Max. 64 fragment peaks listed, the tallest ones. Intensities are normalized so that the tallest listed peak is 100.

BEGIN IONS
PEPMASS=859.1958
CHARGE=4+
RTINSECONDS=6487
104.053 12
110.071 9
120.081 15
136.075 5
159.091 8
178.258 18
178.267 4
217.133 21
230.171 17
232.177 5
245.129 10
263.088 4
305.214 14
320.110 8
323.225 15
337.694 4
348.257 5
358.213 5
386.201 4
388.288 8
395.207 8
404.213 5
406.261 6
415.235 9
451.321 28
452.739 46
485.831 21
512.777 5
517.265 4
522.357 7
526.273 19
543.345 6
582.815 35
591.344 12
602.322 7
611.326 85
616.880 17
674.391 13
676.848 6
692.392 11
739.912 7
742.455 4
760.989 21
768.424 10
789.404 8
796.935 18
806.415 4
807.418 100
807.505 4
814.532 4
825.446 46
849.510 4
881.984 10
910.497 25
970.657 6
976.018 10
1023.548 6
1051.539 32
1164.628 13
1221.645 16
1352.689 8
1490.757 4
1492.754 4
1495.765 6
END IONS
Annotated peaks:
- 451.32: y1
- 970.66: y3
- 485.83: y3^2+
- 543.35: y4^2+
- 616.88: y5^2+
- 674.39: y6^2+
- 739.91: y7^2+
- 768.42: y8^2+
- 796.94: y9^2+
- 825.45: y10^2+
- 881.98: y11^2+
- 910.50: y12^2+
- 976.02: y13^2+
- 406.26: b1
- 591.34: b3
- 692.39: b4
- 807.42: b5
- 1051.54: b7
- 1164.63: b8
- 1221.65: b9
- 1352.69: b10
- 789.40: b5-H2O
- 1023.55: a7
- 217.13: internal-PF-CO
- 245.13: internal-PF
- 263.09: internal-MM
- 320.11: internal-GMM
- 358.21: internal-PFL
- 415.24: internal-PFLG
- 104.05: Imm-M
- 120.08: Imm-F
- 305.21: tag ion
Plausible peptides:
1) [+304.2071]-TGQTDPFLGMMMGLGGGMDFDSK[+304.2071]K[+304.2071] (confidence 0.99)
Modifications: a TMTpro tag on the N-terminus, a TMTpro tag on K23 and a TMTpro tag on K24
Theoretical neutral mass: 3432.7372 Da
Backbone bonds with an ion: 20 of 23
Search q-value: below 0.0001
Source protein: NAD-dependent protein deacetylase sirtuin-2 (Sirt2, Q8VDQ8)
Organism: Mus musculus
Order taken from the database: G2-Q3, P6-F7, S22-K23

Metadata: The sample was taken from Mus musculus. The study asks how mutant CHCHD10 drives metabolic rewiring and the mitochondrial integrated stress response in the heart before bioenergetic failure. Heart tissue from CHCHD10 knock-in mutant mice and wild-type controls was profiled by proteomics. Sample conditions: material: heart. Digest: trypsin. Fragmentation: HCD; instrument: Orbitrap Fusion Lumos.